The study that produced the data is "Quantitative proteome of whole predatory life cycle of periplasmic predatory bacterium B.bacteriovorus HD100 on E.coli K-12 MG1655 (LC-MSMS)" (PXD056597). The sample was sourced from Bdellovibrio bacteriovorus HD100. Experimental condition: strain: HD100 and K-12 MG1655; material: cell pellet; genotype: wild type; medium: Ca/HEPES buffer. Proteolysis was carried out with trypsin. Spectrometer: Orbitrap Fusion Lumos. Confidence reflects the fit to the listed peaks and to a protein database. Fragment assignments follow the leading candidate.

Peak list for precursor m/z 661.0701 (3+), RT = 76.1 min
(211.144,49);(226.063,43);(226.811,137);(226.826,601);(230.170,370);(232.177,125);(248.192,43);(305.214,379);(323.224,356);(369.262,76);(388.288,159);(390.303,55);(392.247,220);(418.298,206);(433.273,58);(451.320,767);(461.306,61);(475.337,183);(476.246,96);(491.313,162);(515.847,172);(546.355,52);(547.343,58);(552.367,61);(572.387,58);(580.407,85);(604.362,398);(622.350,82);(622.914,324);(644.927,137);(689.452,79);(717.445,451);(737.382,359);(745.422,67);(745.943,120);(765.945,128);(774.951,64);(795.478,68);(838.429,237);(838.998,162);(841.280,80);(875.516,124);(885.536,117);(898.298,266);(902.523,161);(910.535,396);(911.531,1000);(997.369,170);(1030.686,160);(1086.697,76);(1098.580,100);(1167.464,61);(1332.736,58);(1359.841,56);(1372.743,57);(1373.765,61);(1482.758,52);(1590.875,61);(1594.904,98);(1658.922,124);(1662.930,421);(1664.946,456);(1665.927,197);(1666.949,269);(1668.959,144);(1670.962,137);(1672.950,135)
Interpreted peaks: y1 +K[+304.2071] = 451.320, y3 +FK[+304.2071] = 1030.686, y3++ = 515.847, y4++ +I = 572.387, y5++ +T = 622.914, y6 +D = 1359.841, y7++ +M = 745.943, y8++ +V = 795.478, b1 +[+304.2071]-S = 392.247, b2 +V = 491.313, b3 +M = 622.350, b4 +D = 737.382, b5 +T = 838.429, b7 +IF = 1098.580, b8++ +K[+304.2071] = 765.945, cleaved tag = 305.214
Peptide: [+304.2071]-SVMDTIFK[+304.2071]K[+304.2071] [confident, 99%]
Modified residues: a TMTpro tag on the N-terminus, a TMTpro tag on K8 and a TMTpro tag on K9; Error: -0.7 ppm; Taxon: Bdellovibrio bacteriovorus; Precursor neutral mass: 1980.188 Da; Residues whose order the peaks leave open: none